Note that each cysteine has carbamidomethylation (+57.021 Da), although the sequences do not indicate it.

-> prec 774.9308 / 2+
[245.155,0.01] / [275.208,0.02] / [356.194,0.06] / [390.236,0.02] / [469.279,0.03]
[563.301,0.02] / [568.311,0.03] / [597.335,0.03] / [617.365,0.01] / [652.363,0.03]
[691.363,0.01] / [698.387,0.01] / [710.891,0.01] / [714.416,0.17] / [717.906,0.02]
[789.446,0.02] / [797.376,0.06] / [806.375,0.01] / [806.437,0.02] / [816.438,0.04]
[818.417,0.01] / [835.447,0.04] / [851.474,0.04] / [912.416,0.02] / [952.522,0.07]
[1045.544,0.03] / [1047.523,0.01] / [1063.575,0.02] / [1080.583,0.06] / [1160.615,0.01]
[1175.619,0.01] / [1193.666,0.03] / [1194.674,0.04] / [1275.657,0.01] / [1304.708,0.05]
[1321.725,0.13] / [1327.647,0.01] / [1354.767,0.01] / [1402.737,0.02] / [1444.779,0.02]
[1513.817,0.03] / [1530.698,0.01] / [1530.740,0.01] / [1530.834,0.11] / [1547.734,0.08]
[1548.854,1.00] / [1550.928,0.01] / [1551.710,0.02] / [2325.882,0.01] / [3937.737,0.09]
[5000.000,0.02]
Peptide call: NIQLQTHPNIDKK, 0.99
Modified residues: none; Elemental formula: C67H113N21O21; Calculated mass: 1547.8420 Da; Backbone bonds with an ion: 11 of 12; Precursor neutral mass: 1547.847 Da; Residues the ladder does not order: N9-I10
Assigned peaks:
[245.155,0.01] = unknown / [275.208,0.02] = y2 / [356.194,0.06] = b3 / [390.236,0.02] = y3 / [469.279,0.03] = b4
[563.301,0.02] = unknown / [568.311,0.03] = PNIDK internal / [597.335,0.03] = b5 / [617.365,0.01] = y5 / [652.363,0.03] = y11-H2O 2+
[691.363,0.01] = unknown / [698.387,0.01] = b6 / [710.891,0.01] = unknown / [714.416,0.17] = y6 / [717.906,0.02] = y12 2+
[789.446,0.02] = unknown / [797.376,0.06] = unknown / [806.375,0.01] = unknown / [806.437,0.02] = unknown / [816.438,0.04] = unknown
[818.417,0.01] = b7-NH3 / [835.447,0.04] = b7 / [851.474,0.04] = y7 / [912.416,0.02] = unknown / [952.522,0.07] = y8
[1045.544,0.03] = unknown / [1047.523,0.01] = unknown / [1063.575,0.02] = unknown / [1080.583,0.06] = y9 / [1160.615,0.01] = unknown
[1175.619,0.01] = unknown / [1193.666,0.03] = y10 / [1194.674,0.04] = y10 isotope / [1275.657,0.01] = unknown / [1304.708,0.05] = y11-NH3
[1321.725,0.13] = y11 / [1327.647,0.01] = unknown / [1354.767,0.01] = unknown / [1402.737,0.02] = b12 / [1444.779,0.02] = unknown
[1513.817,0.03] = unknown / [1530.698,0.01] = unknown / [1530.740,0.01] = unknown / [1530.834,0.11] = unknown / [1547.734,0.08] = unknown
[1548.854,1.00] = precursor / [1550.928,0.01] = unknown / [1551.710,0.02] = unknown / [2325.882,0.01] = unknown / [3937.737,0.09] = unknown
[5000.000,0.02] = unknown

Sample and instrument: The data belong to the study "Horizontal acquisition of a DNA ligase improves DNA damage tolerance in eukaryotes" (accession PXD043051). The sample analysed here came from Adineta vaga. Enzyme used for proteolysis: trypsin. Recorded on timsTOF Pro.